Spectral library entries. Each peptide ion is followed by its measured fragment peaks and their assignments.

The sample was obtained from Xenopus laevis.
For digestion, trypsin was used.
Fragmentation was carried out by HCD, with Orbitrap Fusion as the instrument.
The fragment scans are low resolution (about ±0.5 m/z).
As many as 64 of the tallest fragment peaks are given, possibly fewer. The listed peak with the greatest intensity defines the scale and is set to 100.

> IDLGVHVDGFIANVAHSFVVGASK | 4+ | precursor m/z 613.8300
129.0(47) (y1-H2O); 130.1(26); 133.1(20); 136.1(28); 177.1(19); 183.2(25); 201.2(50) (a2); 229.1(43) (b2); 234.2(49) (y2); 237.1(25);
286.1(32); 294.2(26); 305.2(18) (y3); 355.2(22); 356.1(31); 357.1(39); 358.0(34); 362.1(27) (y4); 443.2(15) (y5-H2O); 461.1(22) (y5);
466.4(16) (y9^2); 478.2(17); 482.4(18); 492.3(24); 501.7(26); 506.0(35); 507.3(22); 522.2(24); 533.9(16); 593.0(16);
621.2(19); 643.7(21); 649.5(29); 652.7(37) (y19^3); 704.4(28) (y21^3); 742.1(36) (y22^3); 743.0(29); 780.6(100) (y23^3); 794.4(33) (y8); 795.3(30);
803.5(13); 825.4(28); 826.6(19); 860.1(21) (y17^2); 873.3(13) (b17^2); 895.4(18); 909.7(25) (y18^2); 931.5(60) (y9); 932.5(29) (y9+i); 940.4(40);
941.3(27); 978.1(27) (y19^2); 1002.5(52) (y10); 1003.5(20) (y10+i); 1010.4(19); 1012.4(25); 1053.5(21) (b10); 1054.5(25); 1123.5(15); 1124.5(21);
1125.6(17); 1238.6(16); 1287.6(15); 1408.7(13)
Certainty: 0.99

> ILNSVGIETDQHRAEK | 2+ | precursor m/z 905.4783
199.2(17) (a2); 202.1(7); 227.1(17) (b2); 228.1(11); 282.1(4); 283.1(7); 284.1(4); 301.1(5); 310.2(5); 341.1(11) (b3);
355.0(4); 396.2(11); 397.2(5); 410.1(17) (b4-H2O); 411.1(8); 428.3(11) (b4); 482.3(7); 497.2(6); 499.3(12) (a5); 503.2(18) (y4);
509.2(13) (b5-H2O); 510.2(5); 527.3(5) (b5); 567.2(10) (b6-NH3); 585.1(5); 633.3(8) (y11-H2O^2); 640.2(14) (y5); 641.2(7) (y5+i); 642.3(16) (y11^2); 658.2(9);
691.9(11) (y12^2); 768.3(34) (y6); 769.4(9) (y6+i); 775.3(10); 783.7(24); 792.2(27); 792.8(34) (y14^2); 832.6(31) (b15^2); 841.4(26); 849.0(32) (y15^2);
856.4(28); 887.4(36); 896.6(36) (precursor-H2O^2); 984.4(16) (y8); 985.6(15); 1095.4(9) (y9-H2O); 1113.4(30) (y9); 1114.4(28); 1138.9(4); 1155.3(8);
1156.4(4); 1226.5(11) (y10); 1227.4(8) (y10+i); 1265.4(9) (y11-H2O); 1283.5(100) (y11); 1284.5(45) (y11+i); 1285.4(6); 1307.6(4) (b12); 1382.4(15) (y12); 1383.6(11) (y12+i);
1469.6(8) (y13); 1470.6(9) (y13+i); 1583.8(7) (y14); 1584.6(5) (y14+i)
Certainty: 0.99

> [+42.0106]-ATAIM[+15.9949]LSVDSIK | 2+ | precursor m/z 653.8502
120.2(57); 129.1(100) (y1-H2O); 136.0(86); 147.1(73) (y1); 197.1(65) (b2-H2O); 199.1(39); 209.2(45); 218.2(43); 227.2(39); 244.1(38);
268.2(79) (b3-H2O); 286.1(70) (b3); 341.1(33); 343.1(26); 347.4(22) (y3); 357.1(29); 361.0(22); 375.0(32); 402.2(28); 403.2(29);
420.2(41); 429.2(28); 462.2(30) (y4); 493.2(32); 502.4(28) (y9-H2O^2); 527.9(21); 542.2(73); 546.1(30); 547.1(32) (y10^2); 556.4(43);
636.2(30); 648.4(51) (y6); 667.2(29); 724.4(26); 729.4(21); 761.4(42) (y7); 764.4(61); 766.4(20); 792.5(21); 800.7(28);
805.8(42); 844.4(42); 845.7(28); 862.4(28); 877.6(37); 908.5(52) (y8); 909.4(53); 910.5(28); 912.7(22); 917.5(28);
962.8(33); 1015.2(21); 1021.6(36) (y9); 1022.6(25) (y9+i); 1047.5(26) (b10); 1080.8(22); 1097.2(16); 1107.6(17); 1119.8(14); 1120.7(14);
1168.6(22); 1203.7(15); 1204.7(14); 1205.7(17)
Certainty: 0.99

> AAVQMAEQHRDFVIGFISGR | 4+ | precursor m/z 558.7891
120.2(34) (imm F); 129.0(42); 143.0(36) (b2); 147.1(26); 171.1(24); 175.0(38) (y1); 201.1(15); 215.0(16) (y2-NH3); 228.0(26); 230.1(15);
234.2(14); 243.1(16); 302.1(16) (y3-NH3); 319.2(80) (y3); 320.1(17); 332.1(16); 361.2(12); 373.5(15); 432.2(59) (y4); 433.3(25);
445.2(21); 476.3(23); 490.3(25); 498.7(18); 549.4(20); 579.2(20) (y5); 589.9(17); 599.2(25); 619.3(31) (b11^2); 636.3(100) (y6);
637.3(34) (y6+i); 658.3(35); 678.8(45); 692.9(60) (b12^2); 728.6(21); 736.3(30); 742.3(46) (b13^2); 743.2(16); 749.4(26) (y7); 766.5(15) (y13^2);
827.4(24) (b15^2); 828.7(21); 832.0(15); 858.1(16); 866.5(14) (y15^2); 867.4(26); 911.3(8); 923.4(8) (y16-NH3^2 or y16-H2O^2); 932.1(26) (y16^2); 933.0(26);
997.2(10); 999.5(8); 1002.3(6); 1003.7(7); 1082.5(7); 1083.6(5); 1091.5(7); 1097.8(6); 1127.4(5); 1153.5(6);
1162.5(4); 1167.4(4); 1221.6(4); 1342.9(4)
Certainty: 0.99

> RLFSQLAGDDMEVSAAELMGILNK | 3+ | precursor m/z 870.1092
129.1(100) (a1 or y1-H2O); 130.2(32); 133.1(67); 159.1(37); 177.1(28); 185.0(36); 201.1(48); 227.2(46); 241.0(48); 244.2(51);
258.2(56); 286.2(45); 374.2(38) (y3); 390.2(38); 408.8(42) (b7^2); 461.2(28); 462.2(31); 544.3(39) (y5); 553.1(41); 559.2(33);
574.0(48); 608.4(35); 626.5(40); 645.3(73); 655.3(35); 670.1(35); 675.3(44) (y6); 701.6(32); 718.1(34); 745.5(47);
785.4(39); 788.2(44); 795.2(43); 816.4(59) (b7); 847.0(37); 886.9(46); 901.7(39); 915.5(38); 917.4(50) (y8); 984.1(50);
988.5(61) (y9 or b9); 989.6(42); 1000.6(37); 1001.6(57); 1006.2(39); 1016.0(30); 1028.6(52); 1060.7(28); 1103.4(54) (b10); 1104.6(42) (b10+i);
1113.6(34); 1134.5(43); 1146.6(38) (y11); 1180.9(31); 1235.5(28); 1261.5(40); 1339.7(37); 1340.7(40); 1353.6(35); 1363.6(81) (b12);
1394.1(34); 1453.7(44); 1454.8(50); 1480.5(33)
Certainty: 0.99